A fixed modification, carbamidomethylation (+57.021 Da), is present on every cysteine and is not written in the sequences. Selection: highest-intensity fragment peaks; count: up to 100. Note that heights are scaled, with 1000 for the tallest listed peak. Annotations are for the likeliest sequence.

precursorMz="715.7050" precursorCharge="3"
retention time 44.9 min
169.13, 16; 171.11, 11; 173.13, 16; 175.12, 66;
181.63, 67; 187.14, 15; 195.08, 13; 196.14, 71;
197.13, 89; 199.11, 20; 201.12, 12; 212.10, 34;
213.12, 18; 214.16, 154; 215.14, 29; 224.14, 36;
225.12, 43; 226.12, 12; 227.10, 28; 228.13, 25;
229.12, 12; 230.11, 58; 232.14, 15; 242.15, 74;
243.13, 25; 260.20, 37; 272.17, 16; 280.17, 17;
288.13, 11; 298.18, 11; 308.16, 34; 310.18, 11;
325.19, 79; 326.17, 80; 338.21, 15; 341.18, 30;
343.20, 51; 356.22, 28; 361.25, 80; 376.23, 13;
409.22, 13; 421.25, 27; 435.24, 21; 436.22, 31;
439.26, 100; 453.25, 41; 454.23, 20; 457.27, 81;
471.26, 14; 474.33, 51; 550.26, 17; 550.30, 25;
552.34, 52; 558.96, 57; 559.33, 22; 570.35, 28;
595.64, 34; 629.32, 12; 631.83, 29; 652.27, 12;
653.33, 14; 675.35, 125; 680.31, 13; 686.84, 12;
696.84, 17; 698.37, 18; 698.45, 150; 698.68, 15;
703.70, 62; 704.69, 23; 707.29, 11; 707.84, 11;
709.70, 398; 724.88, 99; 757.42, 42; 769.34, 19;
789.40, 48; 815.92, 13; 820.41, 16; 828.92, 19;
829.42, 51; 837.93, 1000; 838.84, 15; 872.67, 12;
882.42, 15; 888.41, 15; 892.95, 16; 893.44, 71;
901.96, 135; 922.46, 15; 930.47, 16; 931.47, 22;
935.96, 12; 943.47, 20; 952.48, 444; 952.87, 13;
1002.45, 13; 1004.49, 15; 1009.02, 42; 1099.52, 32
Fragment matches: 837.93 y15^2, 952.48 y17^2, 709.70 p-H2O^3, 214.16 a2, 901.96 y16^2, 675.35 y12^2, 724.88 y13^2, 197.13 internal LT-H2O, 326.17 b3-NH3, 325.19 b3-H2O, 242.15 b2, 893.44 y16-NH3^2, 175.12 y1, 230.11 internal TQ, 343.20 b3, 829.42 y15-NH3^2, 789.40 y14^2, 225.12 b2-NH3, 757.42 y7, 1009.02 y18^2, 453.25 b4-H2O, 224.14 b2-H2O, 212.10 internal TQ-H2O, 215.14 internal LT, 631.83 y11^2, 227.10 internal PE, 550.30 y10^2, 559.33 y5, 199.11 internal PT, 943.47 y17-H2O^2, 454.23 b4-NH3, 828.92 y15-H2O^2, 280.17 y5^2, 892.95 b16^2, 173.13 internal TV-CO, 187.14 internal LT-CO, 471.26 b4, 226.12 internal QP, 201.12 internal TV, 229.12 internal EV, 298.18 internal PTV, 171.11 internal PT-CO
Candidates, best first:
1. QLTQPEVSYGREPTPTVSR, probability 99%
Modified residues: none
Monoisotopic mass: 2144.0862 Da
Error: +3.2 ppm
Cleavages seen: 13 of 18
Observed mass: 2144.093 Da

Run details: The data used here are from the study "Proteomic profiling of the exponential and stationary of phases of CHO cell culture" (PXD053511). Taxonomy: Cricetulus griseus. Conditions of this sample: strain: CHO-K1GS (non-antibody producing); material: cell pellet; medium: CD FortiCHO with 4 mM L-glutamine; treatment: cycloheximide before harvest; dose: 100 µg/ml for 5 min; time: 96 h (exponential phase). The peptides come from proteins digested with trypsin. Fragment spectra were generated by HCD and measured on Orbitrap Eclipse.